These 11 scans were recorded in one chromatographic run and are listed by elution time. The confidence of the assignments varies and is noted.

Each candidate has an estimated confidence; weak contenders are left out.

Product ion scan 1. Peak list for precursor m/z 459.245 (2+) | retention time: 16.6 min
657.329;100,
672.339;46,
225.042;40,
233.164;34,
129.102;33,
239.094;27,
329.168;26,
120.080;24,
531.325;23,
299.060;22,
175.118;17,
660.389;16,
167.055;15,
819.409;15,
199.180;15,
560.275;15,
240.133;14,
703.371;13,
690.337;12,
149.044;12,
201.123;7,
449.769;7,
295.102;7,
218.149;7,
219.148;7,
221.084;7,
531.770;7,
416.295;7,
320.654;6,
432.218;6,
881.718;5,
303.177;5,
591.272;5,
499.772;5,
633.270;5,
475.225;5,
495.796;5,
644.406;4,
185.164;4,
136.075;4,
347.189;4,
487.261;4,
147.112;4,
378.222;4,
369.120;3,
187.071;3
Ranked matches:
1. FIPQEQR | 90%
Monoisotopic mass: 916.4767 Da
Residues the ladder does not order: F1-I2
Marked peaks: 175.118 -> y1; 303.177 -> y2; 432.218 -> y3; 560.275 -> y4; 657.329 -> y5; 329.168 -> y5 2+; 320.654 -> y5-NH3 2+; 233.164 -> a2; 120.080 -> imm F

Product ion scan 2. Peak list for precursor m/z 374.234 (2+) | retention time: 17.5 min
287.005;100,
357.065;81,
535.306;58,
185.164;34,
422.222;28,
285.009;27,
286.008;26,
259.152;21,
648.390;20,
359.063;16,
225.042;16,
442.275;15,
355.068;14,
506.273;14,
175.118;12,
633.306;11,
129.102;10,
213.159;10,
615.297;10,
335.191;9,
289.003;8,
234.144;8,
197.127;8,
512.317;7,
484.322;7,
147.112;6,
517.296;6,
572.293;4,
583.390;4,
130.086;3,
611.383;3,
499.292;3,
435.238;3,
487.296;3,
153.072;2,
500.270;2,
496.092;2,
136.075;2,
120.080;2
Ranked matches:
1. VLISTSK | 95%
Monoisotopic mass: 746.4538 Da
Residues the ladder does not order: none
Marked peaks: 147.112 -> y1; 234.144 -> y2; 335.191 -> y3; 422.222 -> y4; 535.306 -> y5; 648.390 -> y6; 213.159 -> b2; 129.102 -> y1-H2O; 130.086 -> y1-NH3; 517.296 -> y5-H2O; 259.152 -> y5-H2O 2+; 185.164 -> a2

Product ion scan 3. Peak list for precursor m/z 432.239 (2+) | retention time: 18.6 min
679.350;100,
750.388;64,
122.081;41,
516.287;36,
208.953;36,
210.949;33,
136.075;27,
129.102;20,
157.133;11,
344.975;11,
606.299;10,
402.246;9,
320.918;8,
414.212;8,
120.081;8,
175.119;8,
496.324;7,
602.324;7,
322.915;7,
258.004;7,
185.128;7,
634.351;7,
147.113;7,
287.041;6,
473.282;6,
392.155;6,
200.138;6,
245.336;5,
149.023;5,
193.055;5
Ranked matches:
1. LAYNNIR | 90%
Monoisotopic mass: 862.4661 Da
Residues the ladder does not order: N5-I6
Marked peaks: 175.119 -> y1; 402.246 -> y3; 516.287 -> y4; 679.350 -> y5; 750.388 -> y6; 185.128 -> b2; 157.133 -> a2; 392.155 -> YNN internal; 136.075 -> imm Y

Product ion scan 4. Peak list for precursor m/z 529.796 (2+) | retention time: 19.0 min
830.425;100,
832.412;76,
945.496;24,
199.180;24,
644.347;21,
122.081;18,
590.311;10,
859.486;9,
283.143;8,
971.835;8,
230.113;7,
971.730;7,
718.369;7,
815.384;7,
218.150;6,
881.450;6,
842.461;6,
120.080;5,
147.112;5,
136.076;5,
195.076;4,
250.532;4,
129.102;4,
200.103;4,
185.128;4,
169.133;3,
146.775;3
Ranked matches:
1. ILNQNDLTK | 98%
Monoisotopic mass: 1057.5768 Da
Residues the ladder does not order: N5-T8
Marked peaks: 147.112 -> y1; 590.311 -> y5; 718.369 -> y6; 832.412 -> y7; 945.496 -> y8; 129.102 -> y1-H2O; 815.384 -> y7-NH3; 199.180 -> a2

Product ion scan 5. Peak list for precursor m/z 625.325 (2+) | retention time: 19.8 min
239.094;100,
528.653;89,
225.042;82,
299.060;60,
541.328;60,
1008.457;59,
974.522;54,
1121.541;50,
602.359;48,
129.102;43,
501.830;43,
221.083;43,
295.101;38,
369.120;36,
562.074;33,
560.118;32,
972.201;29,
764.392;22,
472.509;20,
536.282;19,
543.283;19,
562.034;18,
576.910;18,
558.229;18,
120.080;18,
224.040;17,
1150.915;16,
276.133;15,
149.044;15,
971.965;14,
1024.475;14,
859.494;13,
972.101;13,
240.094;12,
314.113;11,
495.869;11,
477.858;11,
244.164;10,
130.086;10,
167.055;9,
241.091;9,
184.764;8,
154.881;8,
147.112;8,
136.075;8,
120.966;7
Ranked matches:
1. KIDEIDNFQK | 90%
Monoisotopic mass: 1248.6350 Da
Residues the ladder does not order: D3-E4, I5-D6, N7-Q9
Marked peaks: 147.112 -> y1; 536.282 -> y4; 764.392 -> y6; 1008.457 -> y8; 1121.541 -> y9; 129.102 -> y1-H2O; 130.086 -> y1-NH3; 120.080 -> imm F

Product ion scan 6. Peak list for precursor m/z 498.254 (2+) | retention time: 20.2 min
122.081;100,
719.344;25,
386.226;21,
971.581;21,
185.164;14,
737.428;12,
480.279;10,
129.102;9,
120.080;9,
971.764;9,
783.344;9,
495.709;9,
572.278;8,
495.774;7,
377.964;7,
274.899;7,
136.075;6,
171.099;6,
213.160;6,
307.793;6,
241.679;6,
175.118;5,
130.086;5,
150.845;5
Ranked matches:
1. VIFGQEM[Oxidation]R | 25%
2. something else | 75%
Marked peaks: 175.118 -> y1; 783.344 -> y6; 213.160 -> b2; 572.278 -> y5-CH4SO; 719.344 -> y6-CH4SO; 185.164 -> a2; 120.080 -> imm F

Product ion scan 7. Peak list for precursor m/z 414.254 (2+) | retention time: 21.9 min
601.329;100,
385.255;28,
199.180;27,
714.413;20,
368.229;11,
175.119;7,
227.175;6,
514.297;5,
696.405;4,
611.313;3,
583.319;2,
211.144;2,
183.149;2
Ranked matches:
1. LLSEPLR | 95%
Monoisotopic mass: 826.4913 Da
Residues the ladder does not order: P5-L6
Marked peaks: 175.119 -> y1; 385.255 -> y3; 514.297 -> y4; 601.329 -> y5; 714.413 -> y6; 227.175 -> b2; 368.229 -> y3-NH3; 583.319 -> y5-H2O; 696.405 -> y6-H2O; 199.180 -> a2; 183.149 -> PL-CO internal; 211.144 -> PL internal

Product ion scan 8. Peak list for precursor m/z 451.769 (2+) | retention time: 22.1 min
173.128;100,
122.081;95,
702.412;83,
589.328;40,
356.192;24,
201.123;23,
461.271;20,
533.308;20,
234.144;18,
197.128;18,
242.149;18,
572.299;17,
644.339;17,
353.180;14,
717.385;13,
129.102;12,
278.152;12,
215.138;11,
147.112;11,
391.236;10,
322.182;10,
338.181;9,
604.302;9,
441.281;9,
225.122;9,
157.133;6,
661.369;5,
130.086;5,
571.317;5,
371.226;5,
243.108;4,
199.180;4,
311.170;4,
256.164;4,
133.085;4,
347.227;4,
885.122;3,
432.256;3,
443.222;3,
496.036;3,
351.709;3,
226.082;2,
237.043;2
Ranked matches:
1. SLIQNISK | 98%
Monoisotopic mass: 901.5233 Da
Residues the ladder does not order: S1-L2
Marked peaks: 147.112 -> y1; 234.144 -> y2; 347.227 -> y3; 461.271 -> y4; 589.328 -> y5; 702.412 -> y6; 351.709 -> y6 2+; 201.123 -> b2; 129.102 -> y1-H2O; 130.086 -> y1-NH3; 571.317 -> y5-H2O; 572.299 -> y5-NH3; 173.128 -> a2; 242.149 -> IQ internal; 243.108 -> QN internal; 356.192 -> IQN internal; 443.222 -> QNIS internal

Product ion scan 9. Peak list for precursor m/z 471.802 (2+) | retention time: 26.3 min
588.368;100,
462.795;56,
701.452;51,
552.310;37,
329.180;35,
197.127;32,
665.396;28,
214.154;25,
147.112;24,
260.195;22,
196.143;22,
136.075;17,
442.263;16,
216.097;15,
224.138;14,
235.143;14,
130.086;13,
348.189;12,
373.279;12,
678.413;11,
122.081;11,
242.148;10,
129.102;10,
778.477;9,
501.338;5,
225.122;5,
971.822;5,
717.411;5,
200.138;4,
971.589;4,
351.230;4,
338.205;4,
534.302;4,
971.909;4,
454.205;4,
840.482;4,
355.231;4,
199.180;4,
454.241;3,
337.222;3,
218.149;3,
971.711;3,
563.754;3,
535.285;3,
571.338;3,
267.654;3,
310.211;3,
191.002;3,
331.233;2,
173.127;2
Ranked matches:
1. QLISQIIK | 98%
Monoisotopic mass: 941.5910 Da
Residues the ladder does not order: Q1-L2
Marked peaks: 147.112 -> y1; 260.195 -> y2; 373.279 -> y3; 501.338 -> y4; 588.368 -> y5; 701.452 -> y6; 351.230 -> y6 2+; 242.148 -> b2; 355.231 -> b3; 442.263 -> b4; 129.102 -> y1-H2O; 130.086 -> y1-NH3; 571.338 -> y5-NH3; 224.138 -> b2-H2O; 225.122 -> b2-NH3; 337.222 -> b3-H2O; 338.205 -> b3-NH3; 552.310 -> b5-H2O; 665.396 -> b6-H2O; 778.477 -> b7-H2O; 214.154 -> a2; 462.795 -> prec-H2O 2+; 216.097 -> SQ internal; 329.180 -> ISQ internal

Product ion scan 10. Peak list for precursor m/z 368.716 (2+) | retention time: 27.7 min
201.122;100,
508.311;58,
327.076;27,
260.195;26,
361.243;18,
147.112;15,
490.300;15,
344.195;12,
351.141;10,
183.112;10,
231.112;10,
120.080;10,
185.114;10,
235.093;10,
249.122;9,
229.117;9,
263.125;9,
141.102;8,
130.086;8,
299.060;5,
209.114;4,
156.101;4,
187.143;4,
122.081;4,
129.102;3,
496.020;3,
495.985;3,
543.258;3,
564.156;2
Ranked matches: unassigned

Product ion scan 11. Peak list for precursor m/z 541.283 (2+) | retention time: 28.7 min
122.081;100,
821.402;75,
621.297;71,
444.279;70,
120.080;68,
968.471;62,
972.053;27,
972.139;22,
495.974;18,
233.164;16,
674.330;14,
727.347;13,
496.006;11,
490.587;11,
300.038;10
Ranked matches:
1. IFFDDPSLK | 90%
Monoisotopic mass: 1080.5492 Da
Residues the ladder does not order: P6-K9
Marked peaks: 444.279 -> y4; 674.330 -> y6; 821.402 -> y7; 968.471 -> y8; 233.164 -> a2; 120.080 -> imm F

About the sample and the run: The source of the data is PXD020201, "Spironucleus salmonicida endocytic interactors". The material is from Spironucleus salmonicida. Native anti-HA co-immunoprecipitation from wild-type and HA-CHC transgenic S. salmonicida trophozoites without cross-linking; SDS-PAGE, Instant blue staining, in-gel trypsin digestion; label-free LC-MS/MS on Orbitrap Fusion Lumos; Scaffold spectral-count filtering. Experimental condition: extract: native anti-HA co-immunoprecipitation eluate. Digest: trypsin. The spectra were recorded on Orbitrap Fusion Lumos.